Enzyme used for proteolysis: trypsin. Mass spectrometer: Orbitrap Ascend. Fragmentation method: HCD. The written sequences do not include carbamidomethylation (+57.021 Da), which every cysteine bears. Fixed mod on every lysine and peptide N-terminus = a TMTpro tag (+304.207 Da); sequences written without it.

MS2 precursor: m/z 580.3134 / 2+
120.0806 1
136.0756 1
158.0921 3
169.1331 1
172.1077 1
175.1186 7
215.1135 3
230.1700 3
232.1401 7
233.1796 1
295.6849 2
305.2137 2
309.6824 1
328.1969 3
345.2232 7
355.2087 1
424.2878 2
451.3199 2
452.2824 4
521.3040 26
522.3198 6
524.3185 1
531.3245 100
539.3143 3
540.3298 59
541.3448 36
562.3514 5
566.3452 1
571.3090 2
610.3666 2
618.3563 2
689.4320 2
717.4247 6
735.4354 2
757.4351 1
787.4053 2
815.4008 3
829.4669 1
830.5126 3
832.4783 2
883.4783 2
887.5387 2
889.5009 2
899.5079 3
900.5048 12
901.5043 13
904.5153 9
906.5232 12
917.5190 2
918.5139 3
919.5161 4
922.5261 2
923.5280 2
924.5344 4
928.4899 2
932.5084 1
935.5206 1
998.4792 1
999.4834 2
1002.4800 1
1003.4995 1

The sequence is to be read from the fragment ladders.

The uncharged mass of the precursor at m/z 580.3134 (2+) is 1158.612 Da.

y ions in order from the C-terminus, measured from water plus a proton (19.018):
y1 175.1186: +156.1008 = R
y2 232.1401: +57.0215 = G
y3 345.2232: +113.0831 = L/I
y5 541.3448: +196.1216 = a gap that could be P + V
From the last y ion to the intact peptide (MH+): 618.27 = a gap, left open

From the N-terminus, the b series, with one proton (1.007) as its origin:
b1 452.2824: +451.2751 = F with the terminal +304.21
b? 815.4008: +363.1184 = a gap, left open
b? 928.4899: +113.0891 = L/I
Difference between MH+ less water and the last b ion: 213.12 = a gap that could be G + R, or N + V

The complement of y 541.3448 lies 167.00 from b 452.2824: S(+79.97)

Together the steps give FS[Phospho]<gap 196.1216>LGR, with each open stretch written as its mass. I and L are not distinguished.

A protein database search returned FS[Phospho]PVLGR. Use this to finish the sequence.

PV weighs 196.121, for the gap of 196.1216.
Total: 1158.612 Da calculated, 1158.612 Da from the precursor.

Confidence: 0.99
Interpreted peaks: immonium F 120.0806; y1-NH3 158.0921; y1 175.1186; y2-NH3 215.1135; y2 232.1401; whole tag 305.2137; y3-NH3 328.1969; y3 345.2232; a1 424.2878; b1 452.2824; b2-H3PO4 521.3040; y5-NH3 524.3185; precursor-H3PO4^2+ 531.3245; y5 541.3448; precursor-H2O^2+ 571.3090; y6-H3PO4 610.3666; b3-H3PO4 618.3563; b4-H3PO4 717.4247; a4 787.4053; b4 815.4008; b5-H3PO4 830.5126; b5 928.4899